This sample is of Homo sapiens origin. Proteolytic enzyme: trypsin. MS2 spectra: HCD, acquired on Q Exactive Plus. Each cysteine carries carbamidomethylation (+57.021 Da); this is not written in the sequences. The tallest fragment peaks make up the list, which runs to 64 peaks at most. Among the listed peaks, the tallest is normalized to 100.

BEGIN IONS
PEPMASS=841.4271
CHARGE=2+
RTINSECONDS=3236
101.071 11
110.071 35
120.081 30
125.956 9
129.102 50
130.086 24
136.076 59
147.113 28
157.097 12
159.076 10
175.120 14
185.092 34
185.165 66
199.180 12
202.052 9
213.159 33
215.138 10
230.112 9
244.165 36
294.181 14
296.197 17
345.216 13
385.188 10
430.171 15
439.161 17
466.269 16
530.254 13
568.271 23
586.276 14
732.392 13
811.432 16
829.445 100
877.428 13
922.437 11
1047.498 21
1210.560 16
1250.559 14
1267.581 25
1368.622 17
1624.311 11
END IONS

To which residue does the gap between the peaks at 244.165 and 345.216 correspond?
Gap: 101.051 | Match: threonine (T) | Residue mass: 101.048

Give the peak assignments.
101.071 -> Q immonium; 129.102 -> y1-H2O; 130.086 -> y1-NH3; 136.076 -> Y immonium; 147.113 -> y1; 159.076 -> internal TG; 185.165 -> a2; 213.159 -> b2; 215.138 -> internal LT; 230.112 -> internal TQ; 244.165 -> y2; 296.197 -> b3-H2O; 345.216 -> y3; 439.161 -> internal GYW(+31.99); 732.392 -> y7; 811.432 -> y8-H2O; 829.445 -> y8; 1047.498 -> y9; 1210.560 -> y10; 1250.559 -> y11-NH3; 1267.581 -> y11; 1368.622 -> y12

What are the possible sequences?
VLTTGYW(+31.99)PTQSATPK
Match probability: 90%

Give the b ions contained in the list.
b2.

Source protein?
Cullin-3 (CUL3, Q13618), residues 507 to 521.